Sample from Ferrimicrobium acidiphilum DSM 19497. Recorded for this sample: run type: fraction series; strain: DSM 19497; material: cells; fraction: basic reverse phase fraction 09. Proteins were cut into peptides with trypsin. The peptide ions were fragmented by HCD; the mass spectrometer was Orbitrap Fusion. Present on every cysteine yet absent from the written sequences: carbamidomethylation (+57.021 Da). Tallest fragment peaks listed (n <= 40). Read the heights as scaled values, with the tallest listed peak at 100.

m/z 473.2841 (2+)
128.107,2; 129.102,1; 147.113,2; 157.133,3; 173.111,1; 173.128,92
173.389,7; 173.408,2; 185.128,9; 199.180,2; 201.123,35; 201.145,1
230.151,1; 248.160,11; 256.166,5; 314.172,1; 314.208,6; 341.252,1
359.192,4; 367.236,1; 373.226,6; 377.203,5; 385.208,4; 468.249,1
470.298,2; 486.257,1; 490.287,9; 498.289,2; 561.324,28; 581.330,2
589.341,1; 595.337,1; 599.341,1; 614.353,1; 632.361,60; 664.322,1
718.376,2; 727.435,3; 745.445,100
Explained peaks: [(129.10, "y1-H2O+"), (147.11, "y1+"), (157.13, "IA-CO internal"), (173.13, "a2+"), (185.13, "IA internal"), (201.12, "b2+"), (230.15, "y2-H2O+"), (248.16, "y2+"), (256.17, "IAA internal"), (314.17, "ALE internal"), (314.21, "b3+"), (359.19, "y3-H2O+"), (367.24, "b4-H2O+"), (373.23, "y7++"), (377.20, "y3+"), (385.21, "AALE internal"), (490.29, "y4+"), (561.32, "y5+"), (614.35, "y6-H2O+"), (632.36, "y6+"), (727.44, "y7-H2O+"), (745.45, "y7+")]
Top hit: SIIAALETK (very strong)
Intensity explained: 92%
Cleavages seen: 7 of 8
Taxon: Ferrimicrobium acidiphilum
Measured neutral mass: 944.554 Da
Residues the ladder does not order: S1-I2